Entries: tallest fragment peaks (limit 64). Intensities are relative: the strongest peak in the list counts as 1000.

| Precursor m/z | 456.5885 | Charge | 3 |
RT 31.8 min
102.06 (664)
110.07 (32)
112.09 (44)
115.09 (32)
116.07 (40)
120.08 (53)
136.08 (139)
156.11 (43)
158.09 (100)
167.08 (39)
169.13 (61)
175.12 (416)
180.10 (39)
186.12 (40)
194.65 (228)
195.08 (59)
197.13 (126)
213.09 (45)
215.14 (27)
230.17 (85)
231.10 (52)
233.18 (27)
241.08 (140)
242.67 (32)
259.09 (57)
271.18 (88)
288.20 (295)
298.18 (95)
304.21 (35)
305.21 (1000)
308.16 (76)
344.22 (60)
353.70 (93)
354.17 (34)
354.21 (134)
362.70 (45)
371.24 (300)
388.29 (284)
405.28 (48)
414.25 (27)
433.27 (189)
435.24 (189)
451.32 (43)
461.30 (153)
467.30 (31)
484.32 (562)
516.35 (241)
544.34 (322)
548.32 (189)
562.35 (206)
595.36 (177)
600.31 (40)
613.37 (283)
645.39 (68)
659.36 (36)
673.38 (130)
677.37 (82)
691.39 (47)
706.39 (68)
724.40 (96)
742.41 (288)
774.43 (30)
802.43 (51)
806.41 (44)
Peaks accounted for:
102.06	a1
112.09	imm(R-NH3)
158.09	y1-NH3
175.12	y1
271.18	y2-NH3
288.20	y2
305.21	intact tag
371.24	y3-CH4SO
435.24	y3
484.32	y4-CH4SO
544.34	b2-H2O
548.32	y4
562.35	b2
613.37	y5-CH4SO
659.36	y5-H2O
673.38	b3-H2O
677.37	y5
691.39	b3
742.41	y6-CH4SO
802.43	b4-H2O
806.41	y6
Possible peptides: {"EK[TMTpro]EELM[Oxidation]LR": "near certain"}
PTMs: a TMTpro tag on K2 and oxidation on M6; Mass error: -1.0 ppm; Cleavages seen: 6 of 7; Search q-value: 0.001; Source protein: Ezrin (EZR, P15311)

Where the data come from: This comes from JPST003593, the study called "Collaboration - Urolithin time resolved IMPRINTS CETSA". Species: Homo sapiens. Sample conditions: strain: HEK293; material: cells; fraction: 2. The protease used was trypsin. Spectra were acquired by HCD fragmentation; the instrument was Q Exactive.